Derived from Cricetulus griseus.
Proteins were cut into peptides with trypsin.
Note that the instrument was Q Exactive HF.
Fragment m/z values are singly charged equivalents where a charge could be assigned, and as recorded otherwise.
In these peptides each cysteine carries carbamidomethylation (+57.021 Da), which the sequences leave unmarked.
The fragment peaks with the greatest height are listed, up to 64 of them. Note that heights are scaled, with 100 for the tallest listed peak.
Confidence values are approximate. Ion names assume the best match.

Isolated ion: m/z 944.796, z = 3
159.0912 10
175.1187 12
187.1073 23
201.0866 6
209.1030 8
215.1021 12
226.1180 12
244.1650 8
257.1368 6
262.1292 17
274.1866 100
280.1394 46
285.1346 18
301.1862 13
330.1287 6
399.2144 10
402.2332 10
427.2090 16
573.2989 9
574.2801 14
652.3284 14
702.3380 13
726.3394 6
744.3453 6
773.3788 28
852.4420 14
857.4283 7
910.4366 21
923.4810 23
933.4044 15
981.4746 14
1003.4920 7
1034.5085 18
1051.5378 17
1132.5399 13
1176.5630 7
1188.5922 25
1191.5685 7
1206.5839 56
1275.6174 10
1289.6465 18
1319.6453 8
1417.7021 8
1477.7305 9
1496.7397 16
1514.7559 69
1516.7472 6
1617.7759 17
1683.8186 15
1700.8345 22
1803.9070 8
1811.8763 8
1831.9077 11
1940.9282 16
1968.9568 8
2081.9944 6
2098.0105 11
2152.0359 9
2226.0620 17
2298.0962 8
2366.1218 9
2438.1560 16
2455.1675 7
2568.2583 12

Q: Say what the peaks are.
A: y2 at 244.1650, y3 at 301.1862, y4 at 402.2332, y6 at 652.3284, y8 at 852.4420, y9 at 923.4810, y10 at 1051.5378, y11 at 1188.5922, y12 at 1289.6465, y13 at 1417.7021, y14 at 1514.7559, y15 at 1700.8345, b3 at 280.1394, b4 at 427.2090, b5 at 574.2801, b9 at 1003.4920, b10 at 1132.5399, y10-NH3 at 1034.5085, y14-H2O at 1496.7397, y15-NH3 at 1683.8186, y16-H2O at 1811.8763, b3-H2O at 262.1292, b7-H2O at 744.3453, b8-H2O at 857.4283, a4 at 399.2144, int. AH at 209.1030, int. PQ at 226.1180, int. HF-CO at 257.1368, int. HF at 285.1346, Imm-W at 159.0912

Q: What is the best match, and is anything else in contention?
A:
1) AAHFFSTLQEWPQTHQASISYTGPK - 0.99

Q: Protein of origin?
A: Acylglycerol kinase, mitochondrial (Agk, G3HGK7), residues 234 to 258.

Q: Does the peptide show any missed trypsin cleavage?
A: It has none.

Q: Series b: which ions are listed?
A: b3, b4, b5, b9 and b10.

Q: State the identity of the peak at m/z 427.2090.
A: Peak at m/z 427.2090, assigned b4: the first 4 residues (AAHF), charge 1+.